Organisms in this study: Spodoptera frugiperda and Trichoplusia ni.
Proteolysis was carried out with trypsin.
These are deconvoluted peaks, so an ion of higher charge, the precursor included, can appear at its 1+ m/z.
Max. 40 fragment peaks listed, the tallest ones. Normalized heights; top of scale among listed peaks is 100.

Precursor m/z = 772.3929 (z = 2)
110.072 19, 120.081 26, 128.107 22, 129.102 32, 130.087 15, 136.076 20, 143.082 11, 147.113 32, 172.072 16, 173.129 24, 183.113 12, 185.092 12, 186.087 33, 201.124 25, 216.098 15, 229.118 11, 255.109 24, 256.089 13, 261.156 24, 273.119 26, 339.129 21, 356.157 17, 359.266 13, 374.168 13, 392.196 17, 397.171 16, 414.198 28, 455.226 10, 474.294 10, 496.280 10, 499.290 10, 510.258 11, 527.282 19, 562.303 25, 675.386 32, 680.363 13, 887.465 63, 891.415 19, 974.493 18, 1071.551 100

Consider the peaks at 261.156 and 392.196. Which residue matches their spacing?
Peak-to-peak difference 131.040; matches methionine (M), residue mass 131.040.

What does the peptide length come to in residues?
15 residues.

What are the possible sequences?
VTNGTPSPDLGLMNK (99%)

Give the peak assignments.
129.102 [y1-H2O+]; 130.087 [y1-NH3+]; 147.113 [y1+]; 172.072 [internal-NG]; 173.129 [a2+]; 183.113 [b2-H2O+]; 185.092 [internal-PS]; 201.124 [b2+]; 216.098 [internal-TN]; 229.118 [internal-DL]; 255.109 [internal-TNG-H2O]; 261.156 [y2+]; 273.119 [internal-TNG]; 374.168 [internal-TNGT]; 392.196 [y3+]; 397.171 [internal-PSPD]; 455.226 [b5-H2O+]; 496.280 [internal-PDLGL]; 510.258 [internal-PSPDL]; 562.303 [y5+]; 675.386 [y6+]; 887.465 [y8+]; 974.493 [y9+]; 1071.551 [y10+]

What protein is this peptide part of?
dihydropyrimidinase (SFRICE_006993, A0A2H1W4V5, Spodoptera frugiperda), residues 520 to 534.

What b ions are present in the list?
b2.

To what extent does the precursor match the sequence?
With a calculated m/z of 772.3929, the error comes to 0.0 ppm.

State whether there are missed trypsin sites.
None were missed.